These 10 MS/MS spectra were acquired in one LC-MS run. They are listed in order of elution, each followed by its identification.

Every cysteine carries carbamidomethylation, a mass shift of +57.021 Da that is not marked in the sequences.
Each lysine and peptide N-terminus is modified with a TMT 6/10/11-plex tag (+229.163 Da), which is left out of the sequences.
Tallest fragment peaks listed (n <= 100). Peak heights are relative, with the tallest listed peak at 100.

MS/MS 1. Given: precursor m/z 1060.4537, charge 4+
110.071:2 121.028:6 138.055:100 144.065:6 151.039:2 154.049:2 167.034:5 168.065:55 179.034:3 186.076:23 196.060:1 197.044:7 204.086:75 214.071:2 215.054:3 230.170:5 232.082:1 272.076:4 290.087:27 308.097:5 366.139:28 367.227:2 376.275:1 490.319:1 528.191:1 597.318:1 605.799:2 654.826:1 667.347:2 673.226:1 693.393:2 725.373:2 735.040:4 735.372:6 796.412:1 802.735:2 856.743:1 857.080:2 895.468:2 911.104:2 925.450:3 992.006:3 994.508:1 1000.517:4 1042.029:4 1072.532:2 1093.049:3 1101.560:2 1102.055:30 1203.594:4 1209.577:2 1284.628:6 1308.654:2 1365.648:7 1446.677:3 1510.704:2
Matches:
- HTEQAEFHVSDN[Glycan:HexNAc4Hex5NeuGc2]K isolated at M+2 (90%)
Marked peaks: Imm-H at 110.071 | HexNAc fragment oxonium at 138.055 | HexNAc fragment oxonium at 144.065 | HexNAc-2H2O oxonium at 168.065 | HexNAc-H2O oxonium at 186.076 | HexNAc oxonium at 204.086 | whole tag at 230.170 | NeuGc-H2O oxonium at 290.087 | NeuGc oxonium at 308.097 | HexHexNAc oxonium at 366.139 | b_1 at 367.227 | y_1 at 376.275 | y_2 at 490.319 | Hex2HexNAc oxonium at 528.191 | b_3 at 597.318 | b_9²⁺ at 654.826 | Y0³⁺ at 667.347 | b_4 at 725.373 | Y1³⁺ at 735.040 | Y1³⁺ iso1 at 735.372 | b_5 at 796.412 | Y2³⁺ at 802.735 | Y3³⁺ at 856.743 | Y3³⁺ iso1 at 857.080 | b_6 at 925.450 | Y0²⁺ at 1000.517 | b_7 at 1072.532 | Y1²⁺ at 1102.055 | Y2²⁺ at 1203.594 | b_8 at 1209.577 | Y3²⁺ at 1284.628 | b_9 at 1308.654 | Y4²⁺ at 1365.648 | Y5²⁺ at 1446.677 | b_11 at 1510.704

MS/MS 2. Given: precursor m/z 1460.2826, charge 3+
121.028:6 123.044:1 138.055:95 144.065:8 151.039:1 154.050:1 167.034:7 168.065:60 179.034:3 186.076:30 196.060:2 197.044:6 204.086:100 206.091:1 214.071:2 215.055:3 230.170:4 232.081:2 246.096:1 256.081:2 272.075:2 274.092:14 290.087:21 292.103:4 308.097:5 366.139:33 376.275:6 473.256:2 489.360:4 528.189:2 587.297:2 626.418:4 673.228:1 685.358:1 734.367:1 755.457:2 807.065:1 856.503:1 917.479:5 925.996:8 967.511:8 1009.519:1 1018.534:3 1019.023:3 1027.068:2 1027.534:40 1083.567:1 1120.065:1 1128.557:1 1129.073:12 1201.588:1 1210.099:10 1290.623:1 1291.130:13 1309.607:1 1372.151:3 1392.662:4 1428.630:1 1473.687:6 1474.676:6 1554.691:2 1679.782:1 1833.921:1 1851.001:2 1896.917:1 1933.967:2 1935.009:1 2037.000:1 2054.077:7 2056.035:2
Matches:
- NENFN[Glycan:HexNAc4Hex5NeuAc1NeuGc2]FTEHLK (90%)
From protein: Haptoglobin (HP, Q2TBU0)
Marked peaks: HexNAc fragment oxonium at 138.055 | HexNAc fragment oxonium at 144.065 | HexNAc-2H2O oxonium at 168.065 | HexNAc-H2O oxonium at 186.076 | HexNAc oxonium at 204.086 | whole tag at 230.170 | NeuAc-H2O oxonium at 274.092 | NeuGc-H2O oxonium at 290.087 | NeuAc oxonium at 292.103 | NeuGc oxonium at 308.097 | HexHexNAc oxonium at 366.139 | y_1 at 376.275 | b_2 at 473.256 | y_2 at 489.360 | Hex2HexNAc oxonium at 528.189 | b_3 at 587.297 | y_3 at 626.418 | Y1³⁺ at 685.358 | b_4 at 734.367 | y_4 at 755.457 | Y3³⁺ at 807.065 | y_5 at 856.503 | Y0²⁺ at 925.996 | Y1²⁺ at 1027.534 | Y2²⁺ at 1129.073 | Y3²⁺ at 1210.099 | Y4²⁺ at 1291.130 | Y5²⁺ at 1372.151 | Y1 at 2054.077

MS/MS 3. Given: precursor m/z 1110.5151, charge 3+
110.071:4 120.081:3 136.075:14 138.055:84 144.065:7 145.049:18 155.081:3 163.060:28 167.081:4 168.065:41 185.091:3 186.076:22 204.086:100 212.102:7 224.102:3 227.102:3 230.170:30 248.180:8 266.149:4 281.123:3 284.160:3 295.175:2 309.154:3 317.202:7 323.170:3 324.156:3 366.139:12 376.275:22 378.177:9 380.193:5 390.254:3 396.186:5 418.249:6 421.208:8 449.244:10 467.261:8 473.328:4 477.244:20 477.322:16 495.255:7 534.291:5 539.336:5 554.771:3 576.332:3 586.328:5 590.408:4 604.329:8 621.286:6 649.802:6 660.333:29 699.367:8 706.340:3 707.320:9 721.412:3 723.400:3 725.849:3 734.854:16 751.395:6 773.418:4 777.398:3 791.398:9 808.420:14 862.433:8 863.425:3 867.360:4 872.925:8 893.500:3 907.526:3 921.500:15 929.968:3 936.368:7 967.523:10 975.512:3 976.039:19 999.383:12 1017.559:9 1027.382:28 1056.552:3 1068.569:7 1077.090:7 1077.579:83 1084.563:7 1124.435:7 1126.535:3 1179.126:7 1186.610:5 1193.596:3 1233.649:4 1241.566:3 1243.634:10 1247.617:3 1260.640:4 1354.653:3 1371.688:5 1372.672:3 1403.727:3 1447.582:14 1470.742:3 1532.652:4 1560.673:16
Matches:
- STWFGIYYN[Glycan:HexNAc2Hex6]ITK (90%)
Marked peaks: Imm-F at 120.081 | Imm-Y at 136.075 | HexNAc fragment oxonium at 138.055 | HexNAc fragment oxonium at 144.065 | HexNAc-2H2O oxonium at 168.065 | HexNAc-H2O oxonium at 186.076 | HexNAc oxonium at 204.086 | whole tag at 230.170 | b_1 at 317.202 | HexHexNAc oxonium at 366.139 | y_1 at 376.275 | a_2 at 390.254 | b_2 at 418.249 | y_2 at 477.322 | a_3 at 576.332 | y_3 at 590.408 | b_3 at 604.329 | a_4 at 723.400 | b_4 at 751.395 | b_5 at 808.420 | b_6 at 921.500 | Y0²⁺ at 976.039 | Y1²⁺ at 1077.579 | b_7 at 1084.563 | Y2²⁺ at 1179.126 | b_8 at 1247.617

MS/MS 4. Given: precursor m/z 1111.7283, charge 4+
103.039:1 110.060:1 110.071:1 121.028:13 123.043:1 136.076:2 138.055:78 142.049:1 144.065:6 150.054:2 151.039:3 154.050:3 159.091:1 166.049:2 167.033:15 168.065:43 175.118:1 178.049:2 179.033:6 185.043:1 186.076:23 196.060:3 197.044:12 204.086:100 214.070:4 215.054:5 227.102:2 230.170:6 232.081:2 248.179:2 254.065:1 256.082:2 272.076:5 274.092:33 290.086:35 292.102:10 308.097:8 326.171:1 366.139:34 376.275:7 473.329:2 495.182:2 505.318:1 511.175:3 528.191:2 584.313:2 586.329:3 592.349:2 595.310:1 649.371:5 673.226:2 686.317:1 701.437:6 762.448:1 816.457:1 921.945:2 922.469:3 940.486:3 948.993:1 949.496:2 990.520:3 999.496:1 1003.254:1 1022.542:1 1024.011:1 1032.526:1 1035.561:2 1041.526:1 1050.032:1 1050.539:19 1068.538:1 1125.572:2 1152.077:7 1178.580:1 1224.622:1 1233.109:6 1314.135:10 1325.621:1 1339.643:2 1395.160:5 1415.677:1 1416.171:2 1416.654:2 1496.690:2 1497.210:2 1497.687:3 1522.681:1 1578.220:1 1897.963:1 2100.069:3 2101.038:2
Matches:
- N[Glycan:HexNAc4Hex7NeuAc1NeuGc1]SSLCALCIGSEK isolated at M+2 (90%)
From protein: Serotransferrin (TF, Q29443)
Marked peaks: HexNAc fragment oxonium at 138.055 | HexNAc fragment oxonium at 144.065 | HexNAc-2H2O oxonium at 168.065 | HexNAc-H2O oxonium at 186.076 | HexNAc oxonium at 204.086 | whole tag at 230.170 | NeuAc-H2O oxonium at 274.092 | NeuGc-H2O oxonium at 290.086 | NeuAc oxonium at 292.102 | NeuGc oxonium at 308.097 | HexHexNAc oxonium at 366.139 | y_1 at 376.275 | y_2 at 505.318 | Hex2HexNAc oxonium at 528.191 | y_3 at 592.349 | y_4 at 649.371 | y_5 at 762.448 | Y0²⁺ at 948.993 | Y0²⁺ iso1 at 949.496 | y_7 at 1035.561 | Y1²⁺ at 1050.539 | Y2²⁺ at 1152.077 | Y3²⁺ at 1233.109 | Y4²⁺ at 1314.135 | Y5²⁺ at 1395.160 | Y1 at 2100.069

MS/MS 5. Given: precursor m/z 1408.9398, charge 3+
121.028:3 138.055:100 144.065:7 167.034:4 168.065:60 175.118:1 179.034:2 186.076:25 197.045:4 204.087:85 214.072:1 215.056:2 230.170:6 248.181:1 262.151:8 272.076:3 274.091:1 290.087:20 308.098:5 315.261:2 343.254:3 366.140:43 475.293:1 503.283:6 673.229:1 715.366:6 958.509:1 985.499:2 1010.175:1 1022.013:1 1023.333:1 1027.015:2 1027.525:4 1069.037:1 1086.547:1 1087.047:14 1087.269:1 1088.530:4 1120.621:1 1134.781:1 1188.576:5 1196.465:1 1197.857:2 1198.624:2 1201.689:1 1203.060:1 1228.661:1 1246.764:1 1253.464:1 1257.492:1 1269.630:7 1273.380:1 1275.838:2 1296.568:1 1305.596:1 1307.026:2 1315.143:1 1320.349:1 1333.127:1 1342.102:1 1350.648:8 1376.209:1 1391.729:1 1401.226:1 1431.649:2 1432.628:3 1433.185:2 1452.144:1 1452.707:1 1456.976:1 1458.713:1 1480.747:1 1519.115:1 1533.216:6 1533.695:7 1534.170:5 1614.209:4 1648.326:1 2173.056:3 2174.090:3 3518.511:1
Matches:
- LCPDCPLLAPLN[Glycan:HexNAc4Hex7NeuGc1]DSR isolated at M+1 (90%)
From protein: Alpha-2-HS-glycoprotein (AHSG, P12763)
Marked peaks: HexNAc fragment oxonium at 138.055 | HexNAc fragment oxonium at 144.065 | HexNAc-2H2O oxonium at 168.065 | y_1 at 175.118 | HexNAc-H2O oxonium at 186.076 | HexNAc oxonium at 204.087 | whole tag at 230.170 | y_2 at 262.151 | NeuGc-H2O oxonium at 290.087 | NeuGc oxonium at 308.098 | a_1 at 315.261 | b_1 at 343.254 | HexHexNAc oxonium at 366.140 | a_2 at 475.293 | b_2 at 503.283 | b_4 at 715.366 | Y0²⁺ at 985.499 | Y1²⁺ at 1087.047 | Y2²⁺ at 1188.576 | b_8 at 1198.624 | Y4²⁺ at 1350.648 | Y5²⁺ at 1431.649 | Y1 at 2173.056

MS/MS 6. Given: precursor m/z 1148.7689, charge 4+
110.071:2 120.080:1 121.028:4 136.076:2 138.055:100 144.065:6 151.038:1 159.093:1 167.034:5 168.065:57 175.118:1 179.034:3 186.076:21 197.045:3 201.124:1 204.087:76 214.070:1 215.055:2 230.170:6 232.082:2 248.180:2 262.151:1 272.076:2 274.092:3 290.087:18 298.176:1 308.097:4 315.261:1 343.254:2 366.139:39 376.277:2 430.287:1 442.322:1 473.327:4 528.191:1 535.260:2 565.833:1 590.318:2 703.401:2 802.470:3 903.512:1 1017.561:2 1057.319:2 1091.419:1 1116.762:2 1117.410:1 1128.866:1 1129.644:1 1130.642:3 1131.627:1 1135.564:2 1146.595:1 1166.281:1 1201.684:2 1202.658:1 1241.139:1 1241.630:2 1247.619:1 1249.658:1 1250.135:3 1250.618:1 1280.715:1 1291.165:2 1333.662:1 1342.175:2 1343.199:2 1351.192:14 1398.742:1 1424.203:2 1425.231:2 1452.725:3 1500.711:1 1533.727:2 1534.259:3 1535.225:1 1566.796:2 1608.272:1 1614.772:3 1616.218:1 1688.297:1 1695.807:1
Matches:
- LSCLVTNLASYDGLNISWSR plus an N-glycan near 2093 Da; its composition is open, taking the precursor as the M+1 isotope peak (90%)
Marked peaks: Imm-Y at 136.076 | HexNAc fragment oxonium at 138.055 | HexNAc fragment oxonium at 144.065 | Imm-W at 159.093 | HexNAc-2H2O oxonium at 168.065 | y_1 at 175.118 | HexNAc-H2O oxonium at 186.076 | int. VT at 201.124 | HexNAc oxonium at 204.087 | whole tag at 230.170 | y_2 at 262.151 | a_1 at 315.261 | b_1 at 343.254 | HexHexNAc oxonium at 366.139 | b_2 at 430.287 | Hex2HexNAc oxonium at 528.191 | y_4 at 535.260 | b_3 at 590.318 | b_4 at 703.401 | b_5 at 802.470 | b_6 at 903.512 | b_7 at 1017.561 | b_8 at 1130.642 | b_9 at 1201.684 | Y0²⁺ at 1249.658 | Y1²⁺ at 1351.192 | Y1+Fuc²⁺ at 1424.203 | Y2²⁺ at 1452.725 | b_12 at 1566.796 | Y4²⁺ at 1614.772 | Y5²⁺ at 1695.807

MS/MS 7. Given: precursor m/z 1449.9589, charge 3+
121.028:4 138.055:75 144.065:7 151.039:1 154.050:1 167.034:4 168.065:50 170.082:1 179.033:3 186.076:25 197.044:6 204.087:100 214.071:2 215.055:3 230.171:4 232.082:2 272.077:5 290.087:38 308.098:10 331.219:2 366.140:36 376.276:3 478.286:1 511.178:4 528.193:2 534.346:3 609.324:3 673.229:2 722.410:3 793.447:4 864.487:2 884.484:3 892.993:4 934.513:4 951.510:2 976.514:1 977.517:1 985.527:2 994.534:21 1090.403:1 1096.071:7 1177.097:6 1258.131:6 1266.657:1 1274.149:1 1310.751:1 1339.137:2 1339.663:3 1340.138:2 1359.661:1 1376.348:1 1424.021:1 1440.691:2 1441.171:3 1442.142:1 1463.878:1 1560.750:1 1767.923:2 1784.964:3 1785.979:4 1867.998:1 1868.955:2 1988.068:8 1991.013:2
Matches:
- TFMLAASWN[Glycan:HexNAc4Hex7NeuGc2]GTK isolated at M+2 (90%)
Marked peaks: HexNAc fragment oxonium at 138.055 | HexNAc fragment oxonium at 144.065 | HexNAc-2H2O oxonium at 168.065 | HexNAc-H2O oxonium at 186.076 | HexNAc oxonium at 204.087 | whole tag at 230.171 | NeuGc-H2O oxonium at 290.087 | NeuGc oxonium at 308.098 | b_1 at 331.219 | HexHexNAc oxonium at 366.140 | y_1 at 376.276 | b_2 at 478.286 | Hex2HexNAc oxonium at 528.193 | y_3 at 534.346 | b_3 at 609.324 | b_4 at 722.410 | b_5 at 793.447 | b_6 at 864.487 | Y0²⁺ at 892.993 | b_7 at 951.510 | Y1²⁺ at 994.534 | Y2²⁺ at 1096.071 | Y3²⁺ at 1177.097 | Y4²⁺ at 1258.131 | Y5²⁺ at 1339.137 | Y0 at 1784.964 | Y0 iso1 at 1785.979 | Y1 at 1988.068

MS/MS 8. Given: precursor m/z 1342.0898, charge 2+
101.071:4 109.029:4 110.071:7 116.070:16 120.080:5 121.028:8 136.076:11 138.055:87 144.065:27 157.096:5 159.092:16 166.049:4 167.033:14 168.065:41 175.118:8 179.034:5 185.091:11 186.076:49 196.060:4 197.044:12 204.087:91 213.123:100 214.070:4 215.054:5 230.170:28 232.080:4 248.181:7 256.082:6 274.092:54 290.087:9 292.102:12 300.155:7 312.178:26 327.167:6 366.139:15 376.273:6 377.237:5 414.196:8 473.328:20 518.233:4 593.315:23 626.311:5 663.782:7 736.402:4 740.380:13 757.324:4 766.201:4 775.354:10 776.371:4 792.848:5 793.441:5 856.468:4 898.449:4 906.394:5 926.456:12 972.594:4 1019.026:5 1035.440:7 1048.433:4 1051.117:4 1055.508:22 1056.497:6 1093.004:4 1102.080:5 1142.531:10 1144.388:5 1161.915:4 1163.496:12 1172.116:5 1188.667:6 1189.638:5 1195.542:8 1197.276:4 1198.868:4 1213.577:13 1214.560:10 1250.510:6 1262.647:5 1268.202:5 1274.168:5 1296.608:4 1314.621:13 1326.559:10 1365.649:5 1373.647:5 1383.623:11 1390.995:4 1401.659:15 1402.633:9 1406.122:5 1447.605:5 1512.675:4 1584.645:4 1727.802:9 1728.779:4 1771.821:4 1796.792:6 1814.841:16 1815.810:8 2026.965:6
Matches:
- FTDFWESATSPTQSPP + O-linked sugar of composition HexNAc1Hex1NeuAc1 (+656.228 Da) (site open) (90%)
Marked peaks: Imm-Q at 101.071 | y_1 at 116.070 | Imm-F at 120.080 | HexNAc fragment oxonium at 138.055 | HexNAc fragment oxonium at 144.065 | int. SP-CO at 157.096 | Imm-W at 159.092 | HexNAc-2H2O oxonium at 168.065 | int. SP at 185.091 | HexNAc-H2O oxonium at 186.076 | HexNAc oxonium at 204.087 | y_2 at 213.123 | whole tag at 230.170 | NeuAc-H2O oxonium at 274.092 | NeuAc oxonium at 292.102 | y_3 at 300.155 | int. PTQ at 327.167 | HexHexNAc oxonium at 366.139 | b_1 at 377.237 | int. SPTQ at 414.196 | b_3 at 593.315 | y_6 at 626.311 | b_4 at 740.380 | b_5 at 926.456 | b_6 at 1055.508 | b_7 at 1142.531 | b_8-H2O at 1195.542 | b_8 at 1213.577 | b_9-H2O at 1296.608 | b_9 at 1314.621 | a_10 at 1373.647 | b_10-H2O at 1383.623 | b_10 at 1401.659 | b_13 at 1727.802 | b_14 at 1814.841 | Y0 at 2026.965

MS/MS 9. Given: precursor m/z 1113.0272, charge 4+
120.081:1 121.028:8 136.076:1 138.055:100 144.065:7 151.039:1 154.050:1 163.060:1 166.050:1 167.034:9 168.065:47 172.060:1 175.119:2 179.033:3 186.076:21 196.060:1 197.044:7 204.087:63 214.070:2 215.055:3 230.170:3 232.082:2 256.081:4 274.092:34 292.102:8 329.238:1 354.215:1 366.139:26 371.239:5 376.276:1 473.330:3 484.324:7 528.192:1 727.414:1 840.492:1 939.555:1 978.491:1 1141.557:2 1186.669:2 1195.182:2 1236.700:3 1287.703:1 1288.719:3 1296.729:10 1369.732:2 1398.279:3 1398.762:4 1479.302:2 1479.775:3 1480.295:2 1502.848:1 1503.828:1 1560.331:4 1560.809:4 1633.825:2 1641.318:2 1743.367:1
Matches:
- VTN[Glycan:HexNAc4Hex5Fuc1NeuAc1]ETLTLTFTVLQDIPVR (90%)
From protein: Alpha-2-macroglobulin (A2M, Q7SIH1)
Marked peaks: Imm-F at 120.081 | HexNAc fragment oxonium at 138.055 | HexNAc fragment oxonium at 144.065 | HexNAc-2H2O oxonium at 168.065 | y_1 at 175.119 | HexNAc-H2O oxonium at 186.076 | HexNAc oxonium at 204.087 | whole tag at 230.170 | NeuAc-H2O oxonium at 274.092 | NeuAc oxonium at 292.102 | b_1 at 329.238 | y_3-NH3 at 354.215 | HexHexNAc oxonium at 366.139 | y_3 at 371.239 | y_4 at 484.324 | Hex2HexNAc oxonium at 528.192 | y_6 at 727.414 | y_7 at 840.492 | y_8 at 939.555 | Y0²⁺ at 1195.182 | y_11 at 1288.719 | Y1²⁺ at 1296.729 | Y1+Fuc²⁺ at 1369.732 | y_13 at 1502.848 | Y5²⁺ at 1641.318

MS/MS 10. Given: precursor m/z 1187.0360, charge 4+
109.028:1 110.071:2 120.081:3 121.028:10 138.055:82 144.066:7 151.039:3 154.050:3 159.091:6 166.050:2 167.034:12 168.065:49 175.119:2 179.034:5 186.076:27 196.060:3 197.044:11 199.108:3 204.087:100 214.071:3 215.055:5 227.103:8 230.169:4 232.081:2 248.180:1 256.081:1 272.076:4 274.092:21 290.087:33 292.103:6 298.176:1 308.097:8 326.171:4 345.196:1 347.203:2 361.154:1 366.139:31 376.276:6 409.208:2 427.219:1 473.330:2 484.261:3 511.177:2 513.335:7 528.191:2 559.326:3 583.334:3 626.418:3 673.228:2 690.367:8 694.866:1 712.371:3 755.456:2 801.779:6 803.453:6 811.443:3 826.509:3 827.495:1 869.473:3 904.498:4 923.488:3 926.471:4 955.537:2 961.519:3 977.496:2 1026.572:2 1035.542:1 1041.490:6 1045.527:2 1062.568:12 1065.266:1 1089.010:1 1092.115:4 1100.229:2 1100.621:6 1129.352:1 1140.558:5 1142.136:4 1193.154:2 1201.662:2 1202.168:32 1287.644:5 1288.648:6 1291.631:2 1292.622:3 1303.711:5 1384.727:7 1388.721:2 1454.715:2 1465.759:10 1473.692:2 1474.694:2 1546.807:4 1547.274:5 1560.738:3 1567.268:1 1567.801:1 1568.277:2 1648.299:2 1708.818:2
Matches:
- GLGFN[Glycan:HexNAc4Hex7NeuAc1NeuGc1]LTELAEAEIHK (90%)
From protein: Alpha-1-antiproteinase (SERPINA1, P34955)
Marked peaks: Imm-H at 110.071 | Imm-F at 120.081 | HexNAc fragment oxonium at 138.055 | HexNAc fragment oxonium at 144.066 | HexNAc-2H2O oxonium at 168.065 | HexNAc-H2O oxonium at 186.076 | HexNAc oxonium at 204.087 | whole tag at 230.169 | NeuAc-H2O oxonium at 274.092 | NeuGc-H2O oxonium at 290.087 | NeuAc oxonium at 292.103 | NeuGc oxonium at 308.097 | HexHexNAc oxonium at 366.139 | y_1 at 376.276 | y_2 at 513.335 | Hex2HexNAc oxonium at 528.191 | y_3 at 626.418 | y_4 at 755.456 | Y1³⁺ at 801.779 | y_5 at 826.509 | Y2³⁺ at 869.473 | Y3³⁺ at 923.488 | y_6 at 955.537 | Y4³⁺ at 977.496 | y_7 at 1026.572 | Y0²⁺ at 1100.621 | Y1²⁺ at 1202.168 | Y2²⁺ at 1303.711 | Y3²⁺ at 1384.727 | Y4²⁺ at 1465.759 | Y5²⁺ at 1546.807

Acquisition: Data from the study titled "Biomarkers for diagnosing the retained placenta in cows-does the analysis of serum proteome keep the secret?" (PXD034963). The sample under study is from Bos taurus. The study asked whether the serum proteome of dairy cows reveals biomarkers of retained placenta. Serum collected 12-24 h after calving from 9 cows with retained placenta and 6 with physiologic puerperium was compared by TMT-labelled LC-MS/MS, with each run holding five samples plus a pooled internal standard. enzyme=trypsin. The instrument used was Q Exactive.